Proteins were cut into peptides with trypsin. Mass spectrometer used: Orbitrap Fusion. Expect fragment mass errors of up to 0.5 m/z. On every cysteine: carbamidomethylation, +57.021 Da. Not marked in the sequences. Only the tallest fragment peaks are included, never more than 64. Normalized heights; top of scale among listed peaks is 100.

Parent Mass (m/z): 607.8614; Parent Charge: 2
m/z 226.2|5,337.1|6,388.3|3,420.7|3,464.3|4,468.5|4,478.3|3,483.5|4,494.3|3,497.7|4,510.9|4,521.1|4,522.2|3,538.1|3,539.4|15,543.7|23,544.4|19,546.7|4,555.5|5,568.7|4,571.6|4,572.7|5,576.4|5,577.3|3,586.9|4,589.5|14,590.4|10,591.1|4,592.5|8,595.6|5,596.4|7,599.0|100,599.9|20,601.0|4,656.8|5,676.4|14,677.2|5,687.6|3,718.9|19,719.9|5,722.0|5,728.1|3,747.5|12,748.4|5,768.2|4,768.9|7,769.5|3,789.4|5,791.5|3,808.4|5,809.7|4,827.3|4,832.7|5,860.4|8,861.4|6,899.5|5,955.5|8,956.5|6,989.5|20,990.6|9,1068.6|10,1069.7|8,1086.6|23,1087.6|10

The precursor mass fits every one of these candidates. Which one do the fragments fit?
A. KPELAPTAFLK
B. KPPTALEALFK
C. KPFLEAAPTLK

Answer: A (KPELAPTAFLK).

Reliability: firm
Peak assignments: precursor-H2O(2+) = 599.0 | y10 = 1086.6 | y10(2+) = 543.7 | y9 = 989.5 | b5 = 539.4 | y6 = 676.4 | y7 = 747.5 | y10+i = 1087.6 | b10 = 1068.6 | y9+i = 990.6 | b9 = 955.5 | y8 = 860.4 | b10+i = 1069.7 | b9+i = 956.5 | b3-H2O = 337.1 | y7+i = 748.4 | b8 = 808.4 | b2 = 226.2 | y6+i = 677.2 | y4 = 478.3